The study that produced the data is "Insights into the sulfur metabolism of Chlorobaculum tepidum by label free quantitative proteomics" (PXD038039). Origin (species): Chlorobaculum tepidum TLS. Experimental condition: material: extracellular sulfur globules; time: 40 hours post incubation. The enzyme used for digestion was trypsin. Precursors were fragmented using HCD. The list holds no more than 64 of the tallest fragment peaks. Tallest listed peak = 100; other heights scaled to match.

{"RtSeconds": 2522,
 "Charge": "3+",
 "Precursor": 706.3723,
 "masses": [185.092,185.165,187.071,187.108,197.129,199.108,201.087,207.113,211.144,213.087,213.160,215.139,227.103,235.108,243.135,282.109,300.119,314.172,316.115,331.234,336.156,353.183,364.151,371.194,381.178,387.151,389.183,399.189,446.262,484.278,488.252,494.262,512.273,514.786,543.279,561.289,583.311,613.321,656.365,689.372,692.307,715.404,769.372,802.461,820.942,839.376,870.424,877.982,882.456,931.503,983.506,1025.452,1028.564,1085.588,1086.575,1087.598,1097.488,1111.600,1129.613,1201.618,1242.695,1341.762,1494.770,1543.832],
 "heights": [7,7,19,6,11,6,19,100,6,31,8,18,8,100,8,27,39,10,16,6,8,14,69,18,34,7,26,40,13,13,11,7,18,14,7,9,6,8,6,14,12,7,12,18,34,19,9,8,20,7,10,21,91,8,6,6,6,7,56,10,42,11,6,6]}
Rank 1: YAELPDSVITPELKDDAIK
ID confidence: firm, 99%
Modified residues: none; Theoretical neutral mass: 2116.0940 Da; Protein's organism: Chlorobaculum tepidum; Observed mass: 2116.095 Da; Order taken from the database: Y1-A2, D6-S7, L13-K14, A17-K19
Matched peaks:
m/z 185.092: int PD-CO
m/z 185.165: int VI-CO
m/z 187.071: int DA
m/z 187.108: int SV
m/z 197.129: int IT-H2O
m/z 199.108: int TP
m/z 201.087: int AE
m/z 207.113: a2+
m/z 211.144: int LP
m/z 213.087: int PD
m/z 213.160: int VI
m/z 215.139: int IT
m/z 227.103: int PE
m/z 235.108: b2+
m/z 243.135: int EL
m/z 282.109: int PDS-H2O
m/z 300.119: int PDS
m/z 314.172: int AEL
m/z 331.234: y3+
m/z 336.156: a3+
m/z 364.151: b3+
m/z 399.189: int PDSV
m/z 446.262: y4+
m/z 512.273: int PDSVI
m/z 514.786: y9++
m/z 543.279: y5-H2O+
m/z 561.289: y5+
m/z 583.311: int PELKD
m/z 613.321: int PDSVIT
m/z 802.461: y7+
m/z 820.942: y15++
m/z 931.503: y8+
m/z 1028.564: y9+
m/z 1111.600: y10-H2O+
m/z 1129.613: y10+
m/z 1242.695: y11+
m/z 1341.762: y12+
m/z 1543.832: y14+